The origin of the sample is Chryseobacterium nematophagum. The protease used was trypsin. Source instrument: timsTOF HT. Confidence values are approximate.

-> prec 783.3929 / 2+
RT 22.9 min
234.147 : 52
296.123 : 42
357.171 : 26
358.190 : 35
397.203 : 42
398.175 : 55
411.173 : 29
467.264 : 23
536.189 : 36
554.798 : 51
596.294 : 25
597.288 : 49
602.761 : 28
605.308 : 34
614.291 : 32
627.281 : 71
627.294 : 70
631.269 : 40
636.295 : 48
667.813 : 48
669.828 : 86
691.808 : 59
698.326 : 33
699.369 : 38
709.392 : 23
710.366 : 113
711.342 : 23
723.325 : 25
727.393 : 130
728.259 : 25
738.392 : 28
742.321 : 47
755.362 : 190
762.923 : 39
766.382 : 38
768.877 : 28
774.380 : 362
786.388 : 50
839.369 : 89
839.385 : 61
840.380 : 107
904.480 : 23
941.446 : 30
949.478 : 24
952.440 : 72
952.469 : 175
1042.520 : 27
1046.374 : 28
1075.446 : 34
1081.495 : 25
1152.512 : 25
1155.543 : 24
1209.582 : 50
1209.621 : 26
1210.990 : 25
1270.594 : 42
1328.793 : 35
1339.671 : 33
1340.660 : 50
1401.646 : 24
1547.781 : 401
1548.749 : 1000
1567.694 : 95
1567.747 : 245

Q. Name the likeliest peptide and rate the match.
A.
#1 QVEKELPDTEYSK	confident, 99%

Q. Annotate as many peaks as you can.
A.
  234.147 y2
  357.171 b3
  397.203 y3
  467.264 b4-H2O
  596.294 b5-H2O
  597.288 b5-NH3
  605.308 y10(2+)
  627.294 y5
  669.828 y11(2+)
  709.392 b6-H2O
  710.366 b6-NH3
  727.393 b6
  742.321 y6
  774.380 precursor-H2O(2+)
  839.385 y7
  952.469 y8
  1081.495 y9
  1152.512 b10-NH3
  1209.582 y10
  1401.646 b12-H2O

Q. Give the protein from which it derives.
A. Type IV secretion system putative lipoprotein virB7 (bamD, A0A3M7TCI3), residues 235 to 247.